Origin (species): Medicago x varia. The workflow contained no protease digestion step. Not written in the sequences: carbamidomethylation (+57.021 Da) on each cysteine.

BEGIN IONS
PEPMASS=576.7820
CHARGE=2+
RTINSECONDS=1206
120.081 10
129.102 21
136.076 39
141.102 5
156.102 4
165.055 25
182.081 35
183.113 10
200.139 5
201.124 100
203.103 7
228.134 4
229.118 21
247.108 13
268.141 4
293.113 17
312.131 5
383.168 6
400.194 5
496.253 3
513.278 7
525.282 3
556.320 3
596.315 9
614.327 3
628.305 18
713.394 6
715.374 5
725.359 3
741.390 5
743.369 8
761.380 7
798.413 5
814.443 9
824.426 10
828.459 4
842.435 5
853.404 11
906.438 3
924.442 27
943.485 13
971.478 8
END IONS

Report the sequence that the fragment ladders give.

The precursor appears at m/z 576.7820 with charge 2+; its neutral mass is 1151.549 Da.

Take water plus a proton (19.018) as the start and read the y series from the C-terminus:
y1 182.081: +163.063 = Y
y? 853.404: +671.323 = a stretch of undetermined residues
y? 924.442: +71.038 = A
Subtracting the last y ion from MH+: 228.11 = tentatively D + L/I, or E + V, order unknown

b-ion ladder, read starting at the N-terminus, from a single proton (1.007):
b2 229.118: +228.111 = tentatively D + L/I, or E + V, or M + P, order unknown
b? 513.278: +284.160 = tentatively Q + R, order unknown
b? 628.305: +115.027 = D
b? 741.390: +113.085 = L/I
b? 842.435: +101.045 = T
b? 971.478: +129.043 = E
Gap between the last b ion and the whole peptide (MH+, less water): 163.07 = Y

The complement of y 853.404 lies 213.12 from b 513.278: tentatively G + R, or N + V, order unknown

From these steps alone: {228.111}A{213.12}DLTEY. Any L could be I.

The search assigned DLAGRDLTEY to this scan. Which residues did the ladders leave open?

228.111 Da is DL, whose residues add up to 228.111.
213.12 Da is GR, whose residues add up to 213.123.
The whole peptide comes to 1151.546 Da, against 1151.549 measured.

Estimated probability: 99%
Peak annotations:
m/z 136.076: imm(Y)
m/z 182.081: y1+
m/z 201.124: a2+
m/z 229.118: b2+
m/z 293.113: y2-H2O+
m/z 400.194: int AGRD
m/z 496.253: b5-NH3+
m/z 513.278: b5+
m/z 628.305: b6+
m/z 713.394: a7+
m/z 741.390: b7+
m/z 814.443: a8+
m/z 824.426: b8-H2O+
m/z 842.435: b8+
m/z 853.404: y7+
m/z 906.438: y8-H2O+
m/z 924.442: y8+
m/z 943.485: a9+
m/z 971.478: b9+